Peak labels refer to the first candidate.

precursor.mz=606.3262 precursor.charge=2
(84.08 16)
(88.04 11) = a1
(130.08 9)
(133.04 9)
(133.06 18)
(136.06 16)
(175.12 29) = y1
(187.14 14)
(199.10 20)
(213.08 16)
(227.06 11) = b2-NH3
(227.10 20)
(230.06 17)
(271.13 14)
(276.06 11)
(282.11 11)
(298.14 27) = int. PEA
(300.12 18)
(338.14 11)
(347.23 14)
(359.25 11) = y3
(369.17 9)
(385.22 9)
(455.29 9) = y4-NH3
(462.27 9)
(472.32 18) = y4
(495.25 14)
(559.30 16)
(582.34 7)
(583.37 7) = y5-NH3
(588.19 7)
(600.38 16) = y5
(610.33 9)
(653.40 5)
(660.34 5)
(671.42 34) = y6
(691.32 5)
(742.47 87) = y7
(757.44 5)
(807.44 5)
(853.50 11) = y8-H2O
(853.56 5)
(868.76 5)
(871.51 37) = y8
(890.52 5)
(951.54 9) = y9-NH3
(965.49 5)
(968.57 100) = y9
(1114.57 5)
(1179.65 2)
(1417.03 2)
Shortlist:
  DQPEAAQLALR (confidence 0.99)
Modified residues: none
Elemental formula: C51H86N16O18
Theoretical neutral mass: 1210.6306 Da
Share of listed intensity explained: 53%
Cleavages seen: 8 of 10
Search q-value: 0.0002
Precursor neutral mass: 1210.638 Da

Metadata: Phosphoproteomic-style LC-MS/MS runs of what is probably Klebsiella pneumoniae, with peptides enriched by hydroxy acid-modified metal oxide chromatography (HAMMOC). Runs include enriched samples, a precipitate fraction and a magA-labelled sample set, each in duplicate. Proteins were digested with trypsin.